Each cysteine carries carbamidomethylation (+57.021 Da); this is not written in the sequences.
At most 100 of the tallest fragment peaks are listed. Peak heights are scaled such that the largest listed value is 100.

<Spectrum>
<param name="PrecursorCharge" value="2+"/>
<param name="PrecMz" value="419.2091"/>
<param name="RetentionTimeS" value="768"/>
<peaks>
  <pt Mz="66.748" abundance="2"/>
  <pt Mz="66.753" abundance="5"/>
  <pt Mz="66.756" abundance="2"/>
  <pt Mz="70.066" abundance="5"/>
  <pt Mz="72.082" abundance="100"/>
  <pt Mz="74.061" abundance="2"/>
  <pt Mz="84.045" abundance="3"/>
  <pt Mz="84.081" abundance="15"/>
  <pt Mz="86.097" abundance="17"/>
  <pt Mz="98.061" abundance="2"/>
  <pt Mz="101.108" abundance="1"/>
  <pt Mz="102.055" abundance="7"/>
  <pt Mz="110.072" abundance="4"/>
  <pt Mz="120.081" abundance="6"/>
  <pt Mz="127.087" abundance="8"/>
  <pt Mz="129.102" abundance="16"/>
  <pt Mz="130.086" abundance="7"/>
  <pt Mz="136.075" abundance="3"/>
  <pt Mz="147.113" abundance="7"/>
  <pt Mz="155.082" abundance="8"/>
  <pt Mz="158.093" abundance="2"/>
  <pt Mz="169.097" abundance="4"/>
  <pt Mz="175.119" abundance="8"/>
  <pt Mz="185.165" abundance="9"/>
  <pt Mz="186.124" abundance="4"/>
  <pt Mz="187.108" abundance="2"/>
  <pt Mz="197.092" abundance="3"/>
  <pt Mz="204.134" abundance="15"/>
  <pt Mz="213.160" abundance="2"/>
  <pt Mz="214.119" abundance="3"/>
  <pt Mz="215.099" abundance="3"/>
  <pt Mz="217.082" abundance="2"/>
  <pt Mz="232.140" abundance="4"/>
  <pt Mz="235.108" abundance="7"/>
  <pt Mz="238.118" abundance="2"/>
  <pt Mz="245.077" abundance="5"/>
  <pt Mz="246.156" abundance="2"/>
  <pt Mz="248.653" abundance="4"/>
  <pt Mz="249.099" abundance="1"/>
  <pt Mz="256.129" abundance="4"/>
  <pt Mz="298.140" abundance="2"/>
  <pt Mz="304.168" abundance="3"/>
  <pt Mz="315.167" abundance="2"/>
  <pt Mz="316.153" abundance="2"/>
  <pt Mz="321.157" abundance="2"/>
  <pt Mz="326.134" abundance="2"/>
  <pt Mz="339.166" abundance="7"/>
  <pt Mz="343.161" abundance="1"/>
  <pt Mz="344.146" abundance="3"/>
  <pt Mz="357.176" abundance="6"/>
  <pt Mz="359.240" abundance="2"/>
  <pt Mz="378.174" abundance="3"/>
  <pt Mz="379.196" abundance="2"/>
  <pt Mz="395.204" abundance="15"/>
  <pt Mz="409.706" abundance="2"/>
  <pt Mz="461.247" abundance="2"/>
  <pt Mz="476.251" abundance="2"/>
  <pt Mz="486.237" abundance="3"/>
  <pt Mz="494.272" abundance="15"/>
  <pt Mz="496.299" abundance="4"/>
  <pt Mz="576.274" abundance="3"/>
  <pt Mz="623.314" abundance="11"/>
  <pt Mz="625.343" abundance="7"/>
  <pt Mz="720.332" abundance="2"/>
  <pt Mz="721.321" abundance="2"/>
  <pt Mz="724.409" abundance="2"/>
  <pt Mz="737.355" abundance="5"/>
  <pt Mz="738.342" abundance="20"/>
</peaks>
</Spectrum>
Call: VN[+0.9840]EVYGR
P(correct): 99%
Calculated monoisotopic mass: 836.4028 Da
Error: +1.0 ppm
Share of listed intensity explained: 49%
Precursor neutral mass: 836.404 Da
Stretches of unproven order: none
Annotated peaks: imm(V) at 72.082 | imm(E-H2O) at 84.045 | imm(E) at 102.055 | imm(Y) at 136.075 | y1-NH3 at 158.093 | y1 at 175.119 | a2 at 187.108 | b2-H2O at 197.092 | b2 at 215.099 | internal N[+0.9840]E-CO at 217.082 | y2 at 232.140 | internal N[+0.9840]E at 245.077 | a3 at 316.153 | b3-H2O at 326.134 | b3 at 344.146 | y3-NH3 at 378.174 | y3 at 395.204 | y4 at 494.272 | y5 at 623.314 | y6-H2O at 720.332 | y6-NH3 at 721.321 | y6 at 738.342

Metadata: The sample analysed here came from Myxococcus xanthus DK 1622. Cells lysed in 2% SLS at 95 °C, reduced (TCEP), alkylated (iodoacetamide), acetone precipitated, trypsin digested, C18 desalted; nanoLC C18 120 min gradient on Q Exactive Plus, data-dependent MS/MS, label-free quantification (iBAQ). Sample details: strain: DK1622 derivative. Protease for the digest: trypsin.